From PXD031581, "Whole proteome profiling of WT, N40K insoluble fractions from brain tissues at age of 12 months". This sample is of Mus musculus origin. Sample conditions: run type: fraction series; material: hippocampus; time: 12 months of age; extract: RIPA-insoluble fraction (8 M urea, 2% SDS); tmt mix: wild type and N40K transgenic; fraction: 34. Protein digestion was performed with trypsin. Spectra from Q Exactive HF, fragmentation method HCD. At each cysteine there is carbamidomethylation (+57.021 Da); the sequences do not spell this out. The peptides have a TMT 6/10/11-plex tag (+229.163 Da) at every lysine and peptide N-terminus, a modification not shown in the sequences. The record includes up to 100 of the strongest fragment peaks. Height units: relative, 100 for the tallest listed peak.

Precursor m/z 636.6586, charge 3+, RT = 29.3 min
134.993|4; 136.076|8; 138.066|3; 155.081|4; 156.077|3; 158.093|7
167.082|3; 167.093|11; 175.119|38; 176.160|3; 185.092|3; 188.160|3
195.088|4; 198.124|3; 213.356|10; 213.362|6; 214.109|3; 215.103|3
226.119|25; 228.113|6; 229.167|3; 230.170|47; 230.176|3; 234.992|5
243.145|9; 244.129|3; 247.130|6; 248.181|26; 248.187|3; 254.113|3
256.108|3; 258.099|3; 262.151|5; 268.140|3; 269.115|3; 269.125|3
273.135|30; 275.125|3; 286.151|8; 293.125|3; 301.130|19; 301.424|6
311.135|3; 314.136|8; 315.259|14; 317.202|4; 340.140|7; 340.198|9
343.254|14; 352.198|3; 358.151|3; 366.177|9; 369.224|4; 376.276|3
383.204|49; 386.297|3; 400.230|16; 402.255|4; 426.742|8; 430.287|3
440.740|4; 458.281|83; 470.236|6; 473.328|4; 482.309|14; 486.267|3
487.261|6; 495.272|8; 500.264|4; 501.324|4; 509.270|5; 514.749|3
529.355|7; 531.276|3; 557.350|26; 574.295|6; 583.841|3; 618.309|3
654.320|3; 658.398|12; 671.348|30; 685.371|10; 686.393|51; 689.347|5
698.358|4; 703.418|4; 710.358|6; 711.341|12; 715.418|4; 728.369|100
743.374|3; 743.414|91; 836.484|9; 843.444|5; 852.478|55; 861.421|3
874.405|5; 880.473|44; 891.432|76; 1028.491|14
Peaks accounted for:
y7	728.37
b5	743.41
b2	458.28
y8	891.43
a6	852.48
b4	686.39
y3-17	383.20
intact tag	230.17
b6	880.47
y1	175.12
HY-28 internal	273.14
y6	671.35
b3	557.35
PQ internal	226.12
HY internal	301.13
y3	400.23
b1	343.25
y9	1028.49
a1	315.26
a4	658.40
GH-28 internal	167.09
imm(Y)	136.08
y2-17	286.15
y1-17	158.09
a3	529.36
y4-17	470.24
y5	574.30
HH-28 internal	247.13
y4	487.26
y7-18	710.36
y8-17	874.41
b7(2+)	509.27
GP internal	155.08
b7-18(2+)	500.26
b6(2+)	440.74
a5	715.42
GH internal	195.09
HH internal	275.13
y6-17	654.32
HYG internal	358.15
y9(2+)	514.75
a2	430.29
PS internal	185.09
PS-18 internal	167.08
PQ-28 internal	198.12
DV internal	215.10
Putative peptide: IDVEGHHYGPSSPQR
How sure: 99%
Modifications: only the fixed ones | Calculated mass: 1906.9489 Da | Share of listed intensity explained: 77% | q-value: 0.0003 | Taxon: Mus musculus